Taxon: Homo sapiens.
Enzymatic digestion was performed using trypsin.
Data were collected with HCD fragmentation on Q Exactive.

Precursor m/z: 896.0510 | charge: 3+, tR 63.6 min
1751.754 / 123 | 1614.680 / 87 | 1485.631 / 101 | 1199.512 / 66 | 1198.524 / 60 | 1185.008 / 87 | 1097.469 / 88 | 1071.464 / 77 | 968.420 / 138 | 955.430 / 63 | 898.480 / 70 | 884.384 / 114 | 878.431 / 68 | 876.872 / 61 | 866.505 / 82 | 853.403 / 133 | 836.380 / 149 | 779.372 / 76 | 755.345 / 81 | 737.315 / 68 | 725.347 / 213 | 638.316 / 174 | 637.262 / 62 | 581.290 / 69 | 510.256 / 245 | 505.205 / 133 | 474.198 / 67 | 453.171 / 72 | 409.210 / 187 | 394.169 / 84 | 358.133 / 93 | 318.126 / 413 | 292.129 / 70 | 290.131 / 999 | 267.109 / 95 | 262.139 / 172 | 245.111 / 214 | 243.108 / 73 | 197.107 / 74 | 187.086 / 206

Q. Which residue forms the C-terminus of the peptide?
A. Residue: lysine (K).

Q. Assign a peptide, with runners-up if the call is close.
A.
- MWFDNQIHEADTTEDQSGATFDK (very high)

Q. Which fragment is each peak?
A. a2 at 290.131, b2 at 318.126, y4 at 510.256, y2-17 at 245.111, y7 at 725.347, y3 at 409.210, y6 at 638.316, y2 at 262.139, y8-17 at 836.380, y9 at 968.420, FDNQ internal at 505.205, y8 at 853.403, y16 at 1751.754, y14 at 1485.631, HE internal at 267.109, DNQ internal at 358.133, y10 at 1097.469, y15 at 1614.680, y21^2 at 1185.008, NQ internal at 243.108, HEAD internal at 453.171, y5 at 581.290, y11 at 1198.524

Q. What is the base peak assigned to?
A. The peak at m/z 290.131 is assigned to a2, which represents the first 2 residues (MW), charge 1+, minus CO.

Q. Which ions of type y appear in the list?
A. y2, y3, y4, y5, y6, y7, y8, y9, y10, y11, y14, y15, y16 and y21.

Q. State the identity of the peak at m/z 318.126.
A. You are looking at b2 at m/z 318.126, which corresponds to the first 2 residues (MW), charge 1+.